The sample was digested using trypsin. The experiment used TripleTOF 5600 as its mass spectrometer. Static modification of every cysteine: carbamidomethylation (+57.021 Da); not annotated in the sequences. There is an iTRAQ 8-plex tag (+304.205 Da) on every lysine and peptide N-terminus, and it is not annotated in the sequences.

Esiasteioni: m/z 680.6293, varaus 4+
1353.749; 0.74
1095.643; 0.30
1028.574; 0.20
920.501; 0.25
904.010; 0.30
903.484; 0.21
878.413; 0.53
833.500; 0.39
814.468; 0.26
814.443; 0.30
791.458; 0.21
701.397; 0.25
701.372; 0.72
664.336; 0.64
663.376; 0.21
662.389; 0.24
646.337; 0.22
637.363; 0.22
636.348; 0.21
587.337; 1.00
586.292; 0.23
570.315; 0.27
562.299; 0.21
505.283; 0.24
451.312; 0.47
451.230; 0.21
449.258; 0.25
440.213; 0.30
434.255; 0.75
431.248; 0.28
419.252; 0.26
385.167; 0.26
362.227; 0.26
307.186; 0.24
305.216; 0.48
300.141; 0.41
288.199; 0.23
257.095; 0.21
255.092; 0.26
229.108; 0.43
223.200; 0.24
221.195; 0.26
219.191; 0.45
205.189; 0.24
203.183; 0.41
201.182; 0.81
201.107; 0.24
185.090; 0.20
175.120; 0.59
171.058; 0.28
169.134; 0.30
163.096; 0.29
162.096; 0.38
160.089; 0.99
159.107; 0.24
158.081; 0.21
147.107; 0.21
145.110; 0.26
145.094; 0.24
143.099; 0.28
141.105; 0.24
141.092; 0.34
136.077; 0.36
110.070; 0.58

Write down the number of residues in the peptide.
The peptide is 20 residues long.

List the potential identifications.
- EAGTKEEPVAADVINPMALR, firm, 99%

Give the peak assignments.
y1 = 175.120; y2 = 288.199; whole tag = 305.216; b1 = 434.255; b2 = 505.283; y5-NH3 = 570.315; y5 = 587.337; y6 = 701.372; y7 = 814.468; y9 = 1028.574; b5 = 1095.643; b7 = 1353.749

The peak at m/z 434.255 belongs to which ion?
m/z: 434.255 | Ion: b1 | Description: the first residue (E), charge 1+

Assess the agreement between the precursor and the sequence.
Calculated m/z: 680.6282; error: +1.7 ppm.